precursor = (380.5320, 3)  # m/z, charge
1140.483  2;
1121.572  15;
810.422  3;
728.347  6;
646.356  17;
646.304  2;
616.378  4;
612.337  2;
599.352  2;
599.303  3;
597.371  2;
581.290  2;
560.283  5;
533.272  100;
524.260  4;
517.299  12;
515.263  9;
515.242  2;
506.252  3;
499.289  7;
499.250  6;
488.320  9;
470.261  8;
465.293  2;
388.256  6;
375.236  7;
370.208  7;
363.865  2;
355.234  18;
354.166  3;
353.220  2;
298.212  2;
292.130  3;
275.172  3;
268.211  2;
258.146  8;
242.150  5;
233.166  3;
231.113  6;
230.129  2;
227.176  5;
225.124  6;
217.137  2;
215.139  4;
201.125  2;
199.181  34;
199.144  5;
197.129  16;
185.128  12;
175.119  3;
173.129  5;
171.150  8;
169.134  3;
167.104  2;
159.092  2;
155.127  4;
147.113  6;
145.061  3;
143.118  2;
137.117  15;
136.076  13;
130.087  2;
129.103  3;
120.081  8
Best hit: QFK[Label:13C(6)15N(2)]EEDGLR[Label:13C(6)15N(4)] 0.90
Formula: C36[13C]12H76N8[15N]6O17 | Precursor mass error: +0.4 ppm | Explained intensity: 13% | Cleavages seen: 6 of 8 | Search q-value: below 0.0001 | Protein match: Vesicle-associated membrane protein-associated protein B/C (VAPB, O95292) | Residues: 189-197 | Taxon: Homo sapiens | Precursor neutral mass: 1138.574 Da
Peaks accounted for:
1140.483  2 = ?;
1121.572  15 = ?;
810.422  3 = ?;
728.347  6 = y6;
646.356  17 = ?;
646.304  2 = ?;
616.378  4 = ?;
612.337  2 = ?;
599.352  2 = ?;
599.303  3 = y5;
597.371  2 = ?;
581.290  2 = y5-H2O;
560.283  5 = ?;
533.272  100 = ?;
524.260  4 = b4-NH3;
517.299  12 = ?;
515.263  9 = ?;
515.242  2 = ?;
506.252  3 = ?;
499.289  7 = ?;
499.250  6 = ?;
488.320  9 = ?;
470.261  8 = y4;
465.293  2 = ?;
388.256  6 = ?;
375.236  7 = ?;
370.208  7 = ?;
363.865  2 = ?;
355.234  18 = y3;
354.166  3 = ?;
353.220  2 = ?;
298.212  2 = y2;
292.130  3 = ?;
275.172  3 = ?;
268.211  2 = ?;
258.146  8 = ?;
242.150  5 = ?;
233.166  3 = ?;
231.113  6 = ?;
230.129  2 = ?;
227.176  5 = ?;
225.124  6 = ?;
217.137  2 = ?;
215.139  4 = ?;
201.125  2 = ?;
199.181  34 = ?;
199.144  5 = ?;
197.129  16 = ?;
185.128  12 = y1;
175.119  3 = ?;
173.129  5 = ?;
171.150  8 = ?;
169.134  3 = ?;
167.104  2 = ?;
159.092  2 = ?;
155.127  4 = ?;
147.113  6 = ?;
145.061  3 = ?;
143.118  2 = ?;
137.117  15 = ?;
136.076  13 = ?;
130.087  2 = ?;
129.103  3 = ?;
120.081  8 = imm F

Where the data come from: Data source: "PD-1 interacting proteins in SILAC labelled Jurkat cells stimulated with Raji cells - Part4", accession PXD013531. Species of origin: Homo sapiens. Sample conditions: strain: Jurkat T cells with heavy-labelled Raji B cells; material: PD-1-OST affinity-purified complexes from cell lysate; extract: Strep-Tactin affinity purification. Protease for the digest: trypsin. Measurements were performed with Orbitrap Fusion Lumos as the instrument. Note that fragments of known charge are reported as if singly charged.